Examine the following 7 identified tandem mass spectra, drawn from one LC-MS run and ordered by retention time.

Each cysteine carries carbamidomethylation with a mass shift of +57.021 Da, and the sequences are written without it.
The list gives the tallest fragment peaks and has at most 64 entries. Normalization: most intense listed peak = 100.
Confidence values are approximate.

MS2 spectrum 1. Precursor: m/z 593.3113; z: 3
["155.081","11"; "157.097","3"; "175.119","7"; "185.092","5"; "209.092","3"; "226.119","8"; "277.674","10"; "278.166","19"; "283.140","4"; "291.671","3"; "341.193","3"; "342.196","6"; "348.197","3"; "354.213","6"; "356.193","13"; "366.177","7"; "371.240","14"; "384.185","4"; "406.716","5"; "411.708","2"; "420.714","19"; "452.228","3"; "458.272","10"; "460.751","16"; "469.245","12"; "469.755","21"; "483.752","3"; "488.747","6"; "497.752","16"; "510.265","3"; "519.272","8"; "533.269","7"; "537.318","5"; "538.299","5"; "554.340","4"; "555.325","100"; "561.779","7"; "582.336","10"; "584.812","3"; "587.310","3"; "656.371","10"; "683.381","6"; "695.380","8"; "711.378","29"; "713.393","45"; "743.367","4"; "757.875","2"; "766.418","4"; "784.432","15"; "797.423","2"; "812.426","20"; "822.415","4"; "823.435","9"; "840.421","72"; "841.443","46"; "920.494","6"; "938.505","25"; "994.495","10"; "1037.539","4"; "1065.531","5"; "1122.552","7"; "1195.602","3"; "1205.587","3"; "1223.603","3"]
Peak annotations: 155.081 (PG internal), 157.097 (a2), 175.119 (y1), 185.092 (b2), 226.119 (PGA internal), 278.166 (y5²⁺), 283.140 (PGAG internal), 291.671 (b5²⁺), 341.193 (b3), 348.197 (y7-H2O²⁺), 354.213 (y3-NH3), 356.193 (b6²⁺), 371.240 (y3), 384.185 (PGAGT internal), 411.708 (b7-H2O²⁺), 420.714 (b7²⁺), 452.228 (b4-NH3), 458.272 (y4), 460.751 (y10-H2O²⁺), 469.755 (y10²⁺), 488.747 (b9-H2O²⁺), 497.752 (b9²⁺), 533.269 (b10²⁺), 537.318 (y5-H2O), 538.299 (y5-NH3), 554.340 (a5), 555.325 (y5), 561.779 (b11²⁺), 582.336 (b5), 587.310 (precursor-H2O³⁺), 656.371 (y6), 683.381 (a6), 695.380 (y7-H2O), 711.378 (b6), 713.393 (y7), 766.418 (y8-H2O), 784.432 (y8), 797.423 (y15²⁺), 812.426 (a7), 822.415 (b7-H2O), 823.435 (y9-H2O), 840.421 (b7), 920.494 (y10-H2O), 938.505 (y10), 994.495 (b9), 1037.539 (a10), 1065.531 (b10), 1122.552 (b11), 1195.602 (a12), 1205.587 (b12-H2O), 1223.603 (b12)
Proposed sequence: PSRQLEEPGAGTPSPVR (99%)
Neutral mass: 1776.912 Da

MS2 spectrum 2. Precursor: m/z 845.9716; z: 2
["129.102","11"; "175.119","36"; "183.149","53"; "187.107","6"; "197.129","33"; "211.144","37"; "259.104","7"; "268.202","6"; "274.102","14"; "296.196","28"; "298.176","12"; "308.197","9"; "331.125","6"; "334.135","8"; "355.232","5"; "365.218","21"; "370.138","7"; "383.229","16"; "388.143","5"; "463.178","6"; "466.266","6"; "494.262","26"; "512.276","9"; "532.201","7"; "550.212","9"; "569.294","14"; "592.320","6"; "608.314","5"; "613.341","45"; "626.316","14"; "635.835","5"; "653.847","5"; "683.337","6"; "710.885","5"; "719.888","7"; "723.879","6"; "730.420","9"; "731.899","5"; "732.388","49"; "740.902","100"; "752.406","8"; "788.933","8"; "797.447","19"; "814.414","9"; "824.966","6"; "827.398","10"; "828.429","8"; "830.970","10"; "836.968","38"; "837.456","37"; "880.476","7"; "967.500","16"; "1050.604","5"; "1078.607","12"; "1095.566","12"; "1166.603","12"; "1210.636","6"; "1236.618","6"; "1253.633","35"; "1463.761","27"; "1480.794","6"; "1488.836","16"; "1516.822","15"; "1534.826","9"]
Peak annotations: 175.119 (y1), 183.149 (a2), 211.144 (b2), 298.176 (PIS internal), 308.197 (b3), 592.320 (y12²⁺), 613.341 (y7), 635.835 (y13²⁺), 731.899 (y15-H2O²⁺), 732.388 (y15-NH3²⁺), 740.902 (y15²⁺), 788.933 (y16-NH3²⁺), 797.447 (y16²⁺), 836.968 (precursor-H2O²⁺), 837.456 (precursor-NH3²⁺), 880.476 (y9-NH3), 967.500 (y10-NH3), 1050.604 (a10), 1078.607 (b10), 1095.566 (y11-NH3), 1166.603 (y12-NH3), 1253.633 (y13-NH3), 1463.761 (y15-NH3), 1480.794 (y15), 1488.836 (a16), 1516.822 (b16)
Proposed sequence: PLPISAQSQRPGAAAAR (90%)
Neutral mass: 1689.929 Da

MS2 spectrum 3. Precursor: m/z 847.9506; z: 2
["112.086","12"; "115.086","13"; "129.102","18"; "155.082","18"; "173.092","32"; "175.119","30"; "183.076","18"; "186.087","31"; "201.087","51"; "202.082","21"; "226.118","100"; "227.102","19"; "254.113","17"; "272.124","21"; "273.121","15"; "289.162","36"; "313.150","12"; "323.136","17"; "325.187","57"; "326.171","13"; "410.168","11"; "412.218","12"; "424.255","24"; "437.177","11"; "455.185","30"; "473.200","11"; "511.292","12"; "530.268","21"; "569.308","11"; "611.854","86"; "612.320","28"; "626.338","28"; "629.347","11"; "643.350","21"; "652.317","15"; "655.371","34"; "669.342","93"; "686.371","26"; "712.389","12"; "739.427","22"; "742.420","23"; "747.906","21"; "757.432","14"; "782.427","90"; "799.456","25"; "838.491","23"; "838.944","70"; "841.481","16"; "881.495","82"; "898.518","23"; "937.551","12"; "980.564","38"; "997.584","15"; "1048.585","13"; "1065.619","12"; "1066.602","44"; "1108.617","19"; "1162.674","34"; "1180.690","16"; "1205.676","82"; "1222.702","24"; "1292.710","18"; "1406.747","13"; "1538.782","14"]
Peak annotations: 112.086 (Imm-R-NH3), 155.082 (GP internal), 173.092 (a2), 175.119 (y1), 183.076 (b2-H2O), 186.087 (AN internal), 201.087 (b2), 202.082 (NS internal), 226.118 (PQ internal), 254.113 (b3-H2O), 272.124 (b3), 273.121 (ANS internal), 289.162 (y3), 313.150 (SPQ internal), 325.187 (PQV internal), 412.218 (SPQV internal), 424.255 (PQVV internal), 455.185 (b5-H2O), 473.200 (b5), 611.854 (y12²⁺), 612.320 (y6-NH3), 629.347 (y6), 655.371 (y13²⁺), 669.342 (y7-NH3), 686.371 (y7), 712.389 (y14²⁺), 747.906 (y15²⁺), 782.427 (y8-NH3), 799.456 (y8), 838.944 (precursor-H2O²⁺), 881.495 (y9-NH3), 898.518 (y9), 980.564 (y10-NH3), 997.584 (y10), 1108.617 (y11-NH3), 1205.676 (y12-NH3), 1222.702 (y12), 1292.710 (y13-NH3), 1406.747 (b14)
Proposed sequence: EAANSPQVVLGPSRGGR (99%)
Neutral mass: 1693.887 Da

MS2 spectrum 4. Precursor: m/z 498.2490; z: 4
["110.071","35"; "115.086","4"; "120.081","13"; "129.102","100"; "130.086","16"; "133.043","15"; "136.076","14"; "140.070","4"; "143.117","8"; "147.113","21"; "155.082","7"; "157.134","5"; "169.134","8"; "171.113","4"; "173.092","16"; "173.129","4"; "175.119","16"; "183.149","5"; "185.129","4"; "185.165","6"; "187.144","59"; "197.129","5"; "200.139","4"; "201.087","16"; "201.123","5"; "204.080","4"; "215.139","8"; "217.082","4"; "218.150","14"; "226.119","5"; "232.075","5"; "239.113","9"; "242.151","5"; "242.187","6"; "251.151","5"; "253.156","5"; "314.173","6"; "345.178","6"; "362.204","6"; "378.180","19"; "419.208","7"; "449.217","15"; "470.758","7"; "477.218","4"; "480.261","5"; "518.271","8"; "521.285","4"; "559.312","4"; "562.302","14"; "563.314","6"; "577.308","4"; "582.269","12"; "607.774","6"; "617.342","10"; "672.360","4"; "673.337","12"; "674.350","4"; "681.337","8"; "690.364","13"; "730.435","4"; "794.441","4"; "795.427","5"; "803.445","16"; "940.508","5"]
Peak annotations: 110.071 (Imm-H), 129.102 (y1-H2O), 130.086 (y1-NH3), 133.043 (Imm-C(cam)), 147.113 (y1), 157.134 (LA-CO internal), 185.129 (LA internal), 187.144 (a2), 197.129 (b2-H2O), 200.139 (y2-H2O), 201.123 (y2-NH3), 204.080 (AC-CO internal), 215.139 (b2), 217.082 (TD internal), 218.150 (y2), 232.075 (AC internal), 239.113 (TH internal), 242.151 (LQ internal), 242.187 (LK internal), 251.151 (HL internal), 314.173 (y8³⁺), 345.178 (KTD internal), 378.180 (y3), 449.217 (y4), 470.758 (y8²⁺), 521.285 (y9²⁺), 559.312 (b5), 562.302 (y5), 673.337 (y6-NH3), 690.364 (y6), 803.445 (y7), 940.508 (y8)
Proposed sequence: TLKTDCTETHLQLACAK (99%)
Neutral mass: 1988.967 Da

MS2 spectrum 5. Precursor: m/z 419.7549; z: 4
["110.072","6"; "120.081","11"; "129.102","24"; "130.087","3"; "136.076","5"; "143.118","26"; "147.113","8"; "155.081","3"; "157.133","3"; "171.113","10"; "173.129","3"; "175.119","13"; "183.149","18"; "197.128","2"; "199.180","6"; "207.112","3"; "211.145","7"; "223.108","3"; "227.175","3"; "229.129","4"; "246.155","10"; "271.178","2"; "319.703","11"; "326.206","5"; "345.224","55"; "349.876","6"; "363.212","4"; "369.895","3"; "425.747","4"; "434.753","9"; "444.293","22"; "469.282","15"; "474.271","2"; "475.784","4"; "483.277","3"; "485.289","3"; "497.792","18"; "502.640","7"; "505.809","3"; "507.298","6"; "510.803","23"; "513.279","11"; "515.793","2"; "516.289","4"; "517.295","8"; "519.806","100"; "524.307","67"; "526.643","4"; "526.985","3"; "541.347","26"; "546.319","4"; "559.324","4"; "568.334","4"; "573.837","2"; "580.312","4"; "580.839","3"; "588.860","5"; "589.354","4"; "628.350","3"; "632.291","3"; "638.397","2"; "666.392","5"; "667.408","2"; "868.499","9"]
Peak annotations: 143.118 (a2), 171.113 (b2), 175.119 (y1), 197.128 (PV internal), 229.129 (y2-NH3), 246.155 (y2), 271.178 (y5²⁺), 319.703 (y6²⁺), 345.224 (y3), 444.293 (y4), 469.282 (b10²⁺), 502.640 (y15³⁺), 510.803 (b11-H2O²⁺), 519.806 (b11²⁺), 541.347 (y5), 559.324 (b12-H2O²⁺), 568.334 (b12²⁺), 580.312 (b7-NH3), 588.860 (y11²⁺), 638.397 (y6), 666.392 (b14²⁺)
Proposed sequence: GIGGSKPRLATPPVVAR (99%)
Neutral mass: 1674.990 Da

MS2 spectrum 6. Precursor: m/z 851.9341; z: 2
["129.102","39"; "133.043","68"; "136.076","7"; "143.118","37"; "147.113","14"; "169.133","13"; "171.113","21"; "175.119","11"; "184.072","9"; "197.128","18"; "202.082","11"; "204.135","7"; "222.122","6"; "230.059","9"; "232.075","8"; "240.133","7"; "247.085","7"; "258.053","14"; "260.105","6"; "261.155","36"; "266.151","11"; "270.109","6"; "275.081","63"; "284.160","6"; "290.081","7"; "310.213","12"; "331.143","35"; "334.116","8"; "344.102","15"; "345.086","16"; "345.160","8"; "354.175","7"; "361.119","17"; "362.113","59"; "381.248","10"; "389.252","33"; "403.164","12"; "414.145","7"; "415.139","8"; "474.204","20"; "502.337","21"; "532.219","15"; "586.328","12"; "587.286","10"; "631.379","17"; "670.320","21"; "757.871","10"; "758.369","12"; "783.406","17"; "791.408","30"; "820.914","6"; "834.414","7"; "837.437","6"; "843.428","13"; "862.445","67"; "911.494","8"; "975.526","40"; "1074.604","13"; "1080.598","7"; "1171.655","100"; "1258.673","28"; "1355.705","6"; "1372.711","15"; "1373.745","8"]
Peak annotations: 129.102 (y1-H2O), 133.043 (Imm-C(cam)), 143.118 (a2), 147.113 (y1), 169.133 (PV-CO internal), 171.113 (b2), 184.072 (NS-H2O internal), 197.128 (PV internal), 202.082 (NS internal), 204.135 (y2), 232.075 (AC internal), 247.085 (CN-CO internal), 260.105 (VC internal), 261.155 (y3), 266.151 (SPV-H2O internal), 275.081 (CN internal), 284.160 (SPV internal), 290.081 (CE internal), 310.213 (PVI internal), 331.143 (b3), 344.102 (CNS-H2O internal), 345.160 (IAC internal), 361.119 (ACE internal), 362.113 (CNS internal), 381.248 (PVIA internal), 389.252 (y4), 403.164 (CEL internal), 474.204 (IACE internal), 502.337 (y5), 532.219 (b5), 586.328 (y11²⁺), 631.379 (y6), 670.320 (PVIACE internal), 757.871 (y14-H2O²⁺), 758.369 (y14-NH3²⁺), 791.408 (y7), 843.428 (precursor-NH3²⁺), 862.445 (y8), 975.526 (y9), 1074.604 (y10), 1171.655 (y11), 1258.673 (y12), 1355.705 (y13-NH3), 1372.711 (y13)
Proposed sequence: AVCNSPVIACELKGGK (99%)
Neutral mass: 1701.854 Da

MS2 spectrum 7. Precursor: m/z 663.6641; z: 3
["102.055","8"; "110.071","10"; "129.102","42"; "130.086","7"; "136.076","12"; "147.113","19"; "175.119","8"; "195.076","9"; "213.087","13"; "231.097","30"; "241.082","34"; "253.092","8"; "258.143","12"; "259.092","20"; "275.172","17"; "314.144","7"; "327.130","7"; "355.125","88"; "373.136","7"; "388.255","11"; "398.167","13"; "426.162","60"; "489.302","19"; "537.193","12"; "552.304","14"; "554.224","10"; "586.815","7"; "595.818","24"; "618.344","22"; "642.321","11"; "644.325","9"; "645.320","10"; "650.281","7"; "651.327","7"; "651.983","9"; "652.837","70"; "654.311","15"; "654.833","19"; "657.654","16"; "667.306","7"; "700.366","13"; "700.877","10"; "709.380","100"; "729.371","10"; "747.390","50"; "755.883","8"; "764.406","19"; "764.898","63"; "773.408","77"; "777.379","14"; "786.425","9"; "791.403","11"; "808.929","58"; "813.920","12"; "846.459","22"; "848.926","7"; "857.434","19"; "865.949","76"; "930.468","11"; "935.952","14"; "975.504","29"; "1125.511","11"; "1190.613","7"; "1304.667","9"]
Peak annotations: 102.055 (a1), 129.102 (y1-H2O), 130.086 (y1-NH3), 147.113 (y1), 231.097 (a2), 241.082 (b2-H2O), 258.143 (y2-NH3), 259.092 (b2), 275.172 (y2), 314.144 (NAQ internal), 355.125 (b3-H2O), 373.136 (b3), 388.255 (y3), 426.162 (b4-H2O), 489.302 (y4), 552.304 (y9²⁺), 554.224 (b5-H2O), 586.815 (y10-H2O²⁺), 595.818 (y10²⁺), 618.344 (y5), 644.325 (y11-NH3²⁺), 652.837 (y11²⁺), 657.654 (precursor-H2O³⁺), 667.306 (b6-H2O), 700.366 (y12-H2O²⁺), 709.380 (y12²⁺), 729.371 (y6-H2O), 747.390 (y6), 764.406 (y13-H2O²⁺), 764.898 (y13-NH3²⁺), 773.408 (y13²⁺), 808.929 (y14²⁺), 846.459 (y7), 857.434 (y15-NH3²⁺), 865.949 (y15²⁺), 930.468 (y16²⁺), 975.504 (y8), 1125.511 (b10-H2O), 1190.613 (y10), 1304.667 (y11)
Proposed sequence: EENAQLNSKEVEETLQK (99%)
Neutral mass: 1987.970 Da

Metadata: The sample: run type: standard. How were the ions fragmented? By HCD. Sample: chemically synthesised peptides.